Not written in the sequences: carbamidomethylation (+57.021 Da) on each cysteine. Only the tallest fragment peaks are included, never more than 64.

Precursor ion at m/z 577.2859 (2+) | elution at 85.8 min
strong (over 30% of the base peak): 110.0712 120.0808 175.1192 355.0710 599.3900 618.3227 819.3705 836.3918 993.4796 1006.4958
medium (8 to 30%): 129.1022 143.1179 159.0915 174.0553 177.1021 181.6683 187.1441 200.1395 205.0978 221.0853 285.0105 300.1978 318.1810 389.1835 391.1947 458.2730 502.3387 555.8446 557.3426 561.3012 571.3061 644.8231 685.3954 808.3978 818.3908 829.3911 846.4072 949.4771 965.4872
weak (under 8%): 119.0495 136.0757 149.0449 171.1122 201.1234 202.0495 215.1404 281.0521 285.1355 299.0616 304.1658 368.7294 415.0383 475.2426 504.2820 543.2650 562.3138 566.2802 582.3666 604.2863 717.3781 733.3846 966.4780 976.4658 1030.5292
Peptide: FGIW[+31.9898]GGLSER
ID confidence: strong, 90%
Modified residues: dioxidation on W4
Precursor mass error: +0.8 ppm
Taxon: Mycobacterium tuberculosis
Observed mass: 1152.557 Da
Order not fixed by the main ion series: none
Matched peaks: 120.0808 (imm. F) | 143.1179 (internal GI-CO) | 159.0915 (imm. W) | 171.1122 (internal GI) | 175.1192 (y1) | 177.1021 (a2) | 201.1234 (internal LS) | 205.0978 (b2) | 304.1658 (y2) | 318.1810 (b3) | 389.1835 (internal GIW[+31.9898]) | 391.1947 (y3) | 475.2426 (y8++) | 504.2820 (y4) | 561.3012 (y5) | 618.3227 (y6) | 819.3705 (y7-NH3) | 836.3918 (y7) | 949.4771 (y8) | 1006.4958 (y9)

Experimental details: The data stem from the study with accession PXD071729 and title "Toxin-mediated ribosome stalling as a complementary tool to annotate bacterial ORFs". The sample is from Mycobacterium tuberculosis H37Rv. Digestion was done with trypsin. MS instrument: Orbitrap Eclipse.